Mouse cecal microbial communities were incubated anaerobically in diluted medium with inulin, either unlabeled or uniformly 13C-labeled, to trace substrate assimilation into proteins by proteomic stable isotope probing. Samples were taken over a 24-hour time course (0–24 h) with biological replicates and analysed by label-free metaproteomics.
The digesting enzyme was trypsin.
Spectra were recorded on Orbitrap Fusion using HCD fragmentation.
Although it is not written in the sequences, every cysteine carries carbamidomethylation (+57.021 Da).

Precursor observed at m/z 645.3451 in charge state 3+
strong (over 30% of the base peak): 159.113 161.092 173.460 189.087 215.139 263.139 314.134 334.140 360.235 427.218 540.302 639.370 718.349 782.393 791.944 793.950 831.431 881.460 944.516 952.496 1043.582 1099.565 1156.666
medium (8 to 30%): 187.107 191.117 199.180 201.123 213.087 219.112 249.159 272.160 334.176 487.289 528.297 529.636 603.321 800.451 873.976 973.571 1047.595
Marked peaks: y9 at 1043.582, y14^2 at 791.944, y8 at 944.516, y7 at 831.431, b3-H2O at 334.140, b2 at 189.087, a2 at 161.092, internal-PDTLI at 540.302, internal-PDT at 314.134, internal-PDTL at 427.218, y6 at 718.349, y3 at 360.235, y10 at 1156.666, internal-PDTLIV at 639.370, y5 at 603.321, y14^3 at 528.297
Best hit: TSYPDTLIVILDQDKGR
Reliability: 0.99
Mods: none; Formula: C85H140N22O29; Calculated mass: 1933.0157 Da; Precursor mass error: -1.1 ppm; Backbone bonds with an ion: 9 of 16; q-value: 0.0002; Observed mass: 1933.013 Da